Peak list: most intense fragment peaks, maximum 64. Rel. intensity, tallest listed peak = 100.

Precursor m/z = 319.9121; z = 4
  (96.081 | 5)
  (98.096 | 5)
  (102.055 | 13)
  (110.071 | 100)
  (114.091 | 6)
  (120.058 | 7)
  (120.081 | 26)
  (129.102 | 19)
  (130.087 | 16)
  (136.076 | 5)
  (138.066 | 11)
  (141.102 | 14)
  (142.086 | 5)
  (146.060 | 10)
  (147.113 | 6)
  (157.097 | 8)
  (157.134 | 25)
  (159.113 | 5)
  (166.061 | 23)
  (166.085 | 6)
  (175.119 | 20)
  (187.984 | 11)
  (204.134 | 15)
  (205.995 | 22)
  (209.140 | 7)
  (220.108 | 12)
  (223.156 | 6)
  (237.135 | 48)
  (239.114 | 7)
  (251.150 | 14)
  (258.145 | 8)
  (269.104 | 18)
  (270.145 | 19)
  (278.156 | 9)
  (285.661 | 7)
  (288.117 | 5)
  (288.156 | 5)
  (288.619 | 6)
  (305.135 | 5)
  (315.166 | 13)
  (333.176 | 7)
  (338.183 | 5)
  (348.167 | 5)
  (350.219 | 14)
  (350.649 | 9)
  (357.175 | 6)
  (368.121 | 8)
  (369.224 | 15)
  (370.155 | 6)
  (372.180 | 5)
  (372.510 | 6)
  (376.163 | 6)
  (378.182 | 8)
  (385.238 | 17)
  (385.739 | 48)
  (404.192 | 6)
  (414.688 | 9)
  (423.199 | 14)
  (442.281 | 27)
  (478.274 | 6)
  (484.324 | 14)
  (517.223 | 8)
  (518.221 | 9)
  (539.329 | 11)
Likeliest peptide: VHLNLHDDE[Carbamidomethyl]K
Estimated probability: 0.60
Could also be: VHLNLH[Carbamidomethyl]DDEK [0.10]
Measured neutral mass: 1275.619 Da
Fragment ions (top candidate): 110.071 imm H, 129.102 y1-H2O, 130.087 y1-NH3, 147.113 y1, 209.140 a2, 237.135 b2, 315.166 y2-H2O, 333.176 y2, 350.219 b3, 350.649 y5 2+, 368.121 internal-HDD, 478.274 internal-HLNL

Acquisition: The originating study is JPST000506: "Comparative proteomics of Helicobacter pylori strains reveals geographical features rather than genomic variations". Digestion protease: trypsin.